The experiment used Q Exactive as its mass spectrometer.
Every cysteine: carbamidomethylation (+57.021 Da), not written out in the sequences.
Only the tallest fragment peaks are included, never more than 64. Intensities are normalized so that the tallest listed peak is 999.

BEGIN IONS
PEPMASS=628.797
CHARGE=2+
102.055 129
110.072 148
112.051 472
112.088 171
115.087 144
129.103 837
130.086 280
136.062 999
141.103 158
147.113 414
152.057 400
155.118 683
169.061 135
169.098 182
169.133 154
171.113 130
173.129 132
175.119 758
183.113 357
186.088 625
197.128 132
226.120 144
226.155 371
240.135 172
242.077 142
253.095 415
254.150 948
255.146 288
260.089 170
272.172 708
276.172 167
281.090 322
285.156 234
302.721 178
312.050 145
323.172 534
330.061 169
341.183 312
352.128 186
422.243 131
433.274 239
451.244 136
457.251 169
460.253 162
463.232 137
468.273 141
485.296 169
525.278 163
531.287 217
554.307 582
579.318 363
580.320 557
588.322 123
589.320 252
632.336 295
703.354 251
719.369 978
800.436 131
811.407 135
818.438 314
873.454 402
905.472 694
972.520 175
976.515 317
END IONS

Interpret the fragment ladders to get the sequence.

Precursor record: m/z 628.797 | charge 2+ | neutral mass 1255.579 Da.

The y series is read from the C-terminus and starts from water plus a proton (19.018):
y1 175.119: +156.101 = R
y2 272.172: +97.053 = P
y4 460.253: +188.081 = a gap, perhaps G + M, or S + T
y5 531.287: +71.034 = A
y6 632.336: +101.049 = T
y7 719.369: +87.033 = S
y8 818.438: +99.069 = V
y9 905.472: +87.034 = S
y10 976.515: +71.043 = A
Step from the final y ion to the whole peptide (MH+): 280.07 = an unread stretch

b ladder, read from the N-terminal end, beginning with a proton (1.007):
b(n) 281.090: +280.083 = an unread stretch
b(n) 352.128: +71.038 = A

The steps fix [280.083 Da]ASVSTA[188.081 Da]PR, where a mass stands for residues that they leave open.

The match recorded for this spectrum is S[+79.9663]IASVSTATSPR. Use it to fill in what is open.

Gap 280.083 -> S[+79.9663]I (280.082)
Gap 188.081 -> TS (188.080)
Calculated mass 1255.581 Da; observed 1255.579 Da.

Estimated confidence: 0.99
Assignments: 112.088 -> imm. R-NH3 | 175.119 -> y1 | 183.113 -> b2-H3PO4 | 253.095 -> a2 | 254.150 -> b3-H3PO4 | 255.146 -> y2-NH3 | 272.172 -> y2 | 281.090 -> b2 | 341.183 -> b4-H3PO4 | 352.128 -> b3 | 460.253 -> y4 | 531.287 -> y5 | 632.336 -> y6 | 719.369 -> y7 | 818.438 -> y8 | 905.472 -> y9 | 976.515 -> y10